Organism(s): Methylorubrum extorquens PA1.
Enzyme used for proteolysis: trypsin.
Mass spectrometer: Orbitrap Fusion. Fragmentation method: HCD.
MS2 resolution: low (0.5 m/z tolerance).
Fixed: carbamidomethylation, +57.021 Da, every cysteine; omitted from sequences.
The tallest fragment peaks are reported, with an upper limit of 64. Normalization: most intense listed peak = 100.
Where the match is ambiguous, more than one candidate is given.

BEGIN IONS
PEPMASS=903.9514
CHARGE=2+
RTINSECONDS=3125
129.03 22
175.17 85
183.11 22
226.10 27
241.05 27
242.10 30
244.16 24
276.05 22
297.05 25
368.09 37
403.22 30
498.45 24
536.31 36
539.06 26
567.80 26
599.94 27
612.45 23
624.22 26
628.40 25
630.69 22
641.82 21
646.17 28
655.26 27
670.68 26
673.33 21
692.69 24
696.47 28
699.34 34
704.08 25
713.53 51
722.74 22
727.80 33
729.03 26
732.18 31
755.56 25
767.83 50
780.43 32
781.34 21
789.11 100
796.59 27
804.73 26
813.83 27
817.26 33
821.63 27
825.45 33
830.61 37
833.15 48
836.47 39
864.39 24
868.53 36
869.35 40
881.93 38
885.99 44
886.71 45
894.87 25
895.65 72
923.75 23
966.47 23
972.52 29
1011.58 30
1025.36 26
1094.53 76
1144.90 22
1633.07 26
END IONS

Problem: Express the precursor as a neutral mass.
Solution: Taking the proton mass 1.00728 off the m/z and then multiplying by 2 gives 1805.888 Da.

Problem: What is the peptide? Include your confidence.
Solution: TEHMFFEGDRIVAVR
Probability: 0.99
Lower-ranked matches: none

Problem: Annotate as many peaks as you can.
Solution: y1 at 175.17; y6 at 713.53; y11++ at 655.26; y13++ at 789.11; b3 at 368.09; b5 at 646.17; b9 at 1094.53; b12++ at 732.18; b14 at 1633.07; b14++ at 817.26; y6-NH3 at 696.47; b5-H2O at 628.40; parent-H2O++ at 894.87

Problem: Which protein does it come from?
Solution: Pyruvate, phosphate dikinase (ppdK, A0A1P8QT29), residues 575 to 589; it is shared, with other genes numbering 1.

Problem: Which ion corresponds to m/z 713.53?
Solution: m/z 713.53 corresponds to y6, i.e. the last 6 residues (RIVAVR), charge 1+.